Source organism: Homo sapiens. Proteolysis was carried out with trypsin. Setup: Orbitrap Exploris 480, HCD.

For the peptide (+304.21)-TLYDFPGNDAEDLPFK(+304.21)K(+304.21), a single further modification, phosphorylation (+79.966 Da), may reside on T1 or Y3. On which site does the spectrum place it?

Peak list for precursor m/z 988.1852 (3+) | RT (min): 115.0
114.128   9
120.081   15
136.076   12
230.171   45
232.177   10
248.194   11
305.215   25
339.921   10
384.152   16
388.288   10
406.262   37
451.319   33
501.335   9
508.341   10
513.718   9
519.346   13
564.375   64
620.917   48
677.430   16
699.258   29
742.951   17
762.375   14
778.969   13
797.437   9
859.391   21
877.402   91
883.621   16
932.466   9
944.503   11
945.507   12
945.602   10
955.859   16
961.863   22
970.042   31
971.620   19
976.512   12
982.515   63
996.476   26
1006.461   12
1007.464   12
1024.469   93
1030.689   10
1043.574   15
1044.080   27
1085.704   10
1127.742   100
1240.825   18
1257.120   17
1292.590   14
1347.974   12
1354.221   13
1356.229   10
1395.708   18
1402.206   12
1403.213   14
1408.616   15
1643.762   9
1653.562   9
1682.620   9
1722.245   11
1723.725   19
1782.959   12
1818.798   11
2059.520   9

For b1 at 406.262 and b2 at 519.346, Y3 gives a match and placement on T1 gives none. Position of the modification: Y3. Written out: (+304.21)-TLY(+79.97)DFPGNDAEDLPFK(+304.21)K(+304.21).

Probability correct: 99%
What each peak is: 451.319 [y1]; 883.621 [y2]; 1030.689 [y3]; 1127.742 [y4]; 564.375 [y4(2+)]; 1240.825 [y5]; 620.917 [y5(2+)]; 742.951 [y7(2+)]; 970.042 [y12(2+)]; 1043.574 [y13(2+)]; 406.262 [b1]; 519.346 [b2]; 762.375 [b3]; 877.402 [b4]; 1024.469 [b5]; 1292.590 [b8]; 501.335 [b2-18]; 859.391 [b4-18]; 1006.461 [b5-18]; 996.476 [a5]; 982.515 [prec-17(3+)]; 384.152 [internal PGND]; 677.430 [internal PFK(+304.21)]; 120.081 [immonium F]; 136.076 [immonium Y]; 305.215 [intact tag]; 1007.464 [b5-18 M+1]; 1044.080 [y13(2+) M+1]